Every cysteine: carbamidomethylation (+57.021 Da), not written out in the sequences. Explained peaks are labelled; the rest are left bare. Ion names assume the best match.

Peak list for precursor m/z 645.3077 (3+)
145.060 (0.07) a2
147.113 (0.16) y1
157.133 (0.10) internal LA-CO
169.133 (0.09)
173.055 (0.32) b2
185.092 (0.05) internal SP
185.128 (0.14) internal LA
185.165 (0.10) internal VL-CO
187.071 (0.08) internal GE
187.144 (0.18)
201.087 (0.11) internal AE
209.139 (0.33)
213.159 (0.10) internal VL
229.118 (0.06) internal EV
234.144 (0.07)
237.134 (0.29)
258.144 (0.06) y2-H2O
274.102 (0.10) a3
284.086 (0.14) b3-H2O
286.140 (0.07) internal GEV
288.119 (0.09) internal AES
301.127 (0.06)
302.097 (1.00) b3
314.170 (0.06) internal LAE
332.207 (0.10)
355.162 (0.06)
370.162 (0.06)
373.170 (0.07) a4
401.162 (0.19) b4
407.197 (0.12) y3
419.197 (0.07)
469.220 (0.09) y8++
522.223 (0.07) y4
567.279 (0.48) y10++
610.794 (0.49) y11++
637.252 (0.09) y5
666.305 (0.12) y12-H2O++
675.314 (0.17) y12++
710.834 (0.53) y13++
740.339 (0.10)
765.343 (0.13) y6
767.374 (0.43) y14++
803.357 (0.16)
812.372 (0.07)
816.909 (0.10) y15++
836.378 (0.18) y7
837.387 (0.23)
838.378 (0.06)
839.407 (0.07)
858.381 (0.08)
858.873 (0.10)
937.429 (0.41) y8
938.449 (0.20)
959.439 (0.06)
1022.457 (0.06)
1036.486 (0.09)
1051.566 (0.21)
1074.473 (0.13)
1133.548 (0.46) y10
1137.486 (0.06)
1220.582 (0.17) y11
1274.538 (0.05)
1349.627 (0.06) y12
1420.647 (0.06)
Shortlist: {"DGEVLAESPVTAKDDMEK": "99%"}
Calculated mass: 1932.8986 Da; Precursor mass error: +1.4 ppm; Intensity explained: 70%; Backbone bonds with an ion: 14 of 17; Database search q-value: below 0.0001; Protein: serine-type D-Ala-D-Ala carboxypeptidase (BATR1942_10020, A0ABM5LYH5); Residues: 354-371; Protein's organism: Bacillus atrophaeus; Observed mass: 1932.901 Da; Residues the ladder does not order: D1-G2, P9-V10, M16-E17

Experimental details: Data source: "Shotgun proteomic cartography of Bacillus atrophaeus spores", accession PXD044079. Sample from Bacillus atrophaeus ATCC 9372. The sample: strain: ATCC 9372; material: spores; extract: SDS-PAGE single band, trypsin digest. The digest was prepared with trypsin. These spectra were measured on Q Exactive HF.